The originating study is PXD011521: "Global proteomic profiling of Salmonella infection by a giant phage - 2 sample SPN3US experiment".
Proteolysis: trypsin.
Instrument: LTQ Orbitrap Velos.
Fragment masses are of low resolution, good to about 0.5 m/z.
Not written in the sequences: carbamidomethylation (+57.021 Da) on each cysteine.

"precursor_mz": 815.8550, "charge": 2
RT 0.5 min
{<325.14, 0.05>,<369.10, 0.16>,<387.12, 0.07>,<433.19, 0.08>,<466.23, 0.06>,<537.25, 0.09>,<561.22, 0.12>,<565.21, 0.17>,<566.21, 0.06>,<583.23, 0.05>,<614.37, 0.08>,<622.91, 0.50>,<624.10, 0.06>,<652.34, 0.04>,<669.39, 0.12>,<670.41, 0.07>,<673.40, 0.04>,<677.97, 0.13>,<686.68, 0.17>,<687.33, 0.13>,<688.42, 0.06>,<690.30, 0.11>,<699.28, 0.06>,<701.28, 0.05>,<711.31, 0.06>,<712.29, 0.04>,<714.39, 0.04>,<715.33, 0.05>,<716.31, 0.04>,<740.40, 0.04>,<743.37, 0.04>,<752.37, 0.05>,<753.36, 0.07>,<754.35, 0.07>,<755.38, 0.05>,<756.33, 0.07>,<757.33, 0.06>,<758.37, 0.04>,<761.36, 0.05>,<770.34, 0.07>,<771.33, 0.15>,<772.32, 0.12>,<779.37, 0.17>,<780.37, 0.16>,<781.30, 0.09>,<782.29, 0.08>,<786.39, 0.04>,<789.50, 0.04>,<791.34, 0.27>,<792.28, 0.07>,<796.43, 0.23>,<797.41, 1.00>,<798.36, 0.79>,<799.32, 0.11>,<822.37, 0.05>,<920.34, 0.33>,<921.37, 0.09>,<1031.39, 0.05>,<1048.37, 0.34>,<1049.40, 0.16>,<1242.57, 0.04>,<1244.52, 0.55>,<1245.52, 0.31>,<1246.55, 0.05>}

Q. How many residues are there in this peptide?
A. The peptide is 13 residues long.

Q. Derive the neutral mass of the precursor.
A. 1629.695 Da, from (m/z − 1.00728) × 2.

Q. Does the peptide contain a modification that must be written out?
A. None.

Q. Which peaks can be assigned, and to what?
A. [(369.10, "b_3-H2O"), (387.12, "b_3"), (433.19, "y_3"), (466.23, "b_4-H2O"), (561.22, "y_4"), (565.21, "b_5-H2O"), (583.23, "b_5"), (622.91, "y_10++"), (677.97, "y_11-H2O++"), (686.68, "y_11++"), (690.30, "y_5"), (711.31, "b_6"), (791.34, "y_6"), (792.28, "y_6 isotope"), (822.37, "b_7-H2O"), (920.34, "y_7"), (921.37, "y_7 isotope"), (1031.39, "y_8-NH3"), (1048.37, "y_8"), (1049.40, "y_8 isotope"), (1244.52, "y_10"), (1245.52, "y_10 isotope")]

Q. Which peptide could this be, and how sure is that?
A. EEQPVQETEQEER
Estimated confidence: near certain, 99%
Also possible: none

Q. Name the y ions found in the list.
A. y3, y4, y5, y6, y7, y8, y10 and y11.

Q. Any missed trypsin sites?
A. No.

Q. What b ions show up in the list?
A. b3, b5 and b6.